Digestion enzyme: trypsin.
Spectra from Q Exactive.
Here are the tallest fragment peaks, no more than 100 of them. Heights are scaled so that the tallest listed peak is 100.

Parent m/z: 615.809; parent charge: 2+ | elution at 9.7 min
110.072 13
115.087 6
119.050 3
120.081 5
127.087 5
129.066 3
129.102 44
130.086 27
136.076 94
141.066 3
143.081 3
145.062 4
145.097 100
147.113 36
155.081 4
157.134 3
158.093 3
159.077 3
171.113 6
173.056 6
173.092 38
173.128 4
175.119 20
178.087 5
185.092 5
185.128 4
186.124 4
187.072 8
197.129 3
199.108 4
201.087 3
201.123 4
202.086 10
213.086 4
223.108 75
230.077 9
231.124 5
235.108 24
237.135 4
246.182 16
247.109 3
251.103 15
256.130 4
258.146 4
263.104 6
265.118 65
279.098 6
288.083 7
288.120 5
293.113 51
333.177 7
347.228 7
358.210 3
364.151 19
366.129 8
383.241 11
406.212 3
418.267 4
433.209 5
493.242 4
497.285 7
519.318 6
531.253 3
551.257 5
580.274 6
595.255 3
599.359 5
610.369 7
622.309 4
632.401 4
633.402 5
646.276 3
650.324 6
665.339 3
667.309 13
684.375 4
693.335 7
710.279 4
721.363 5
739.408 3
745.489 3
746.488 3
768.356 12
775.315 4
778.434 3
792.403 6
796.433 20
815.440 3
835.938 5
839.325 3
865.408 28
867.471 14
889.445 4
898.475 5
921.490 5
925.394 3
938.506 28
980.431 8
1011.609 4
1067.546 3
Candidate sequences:
1. YEAAGELNHVK | 99%
Explained intensity: 41%; Backbone bonds with an ion: 10 of 10; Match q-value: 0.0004; Neutral mass: 1229.603 Da
Identified fragments: 110.072: Imm-H, 129.102: y1-H2O, 130.086: y1-NH3, 136.076: Imm-Y, 147.113: y1, 246.182: y2, 265.118: a2, 293.113: b2, 364.151: b3, 383.241: y3, 497.285: y4, 610.369: y5, 739.408: y6, 796.433: y7, 867.471: y8, 938.506: y9, 1067.546: y10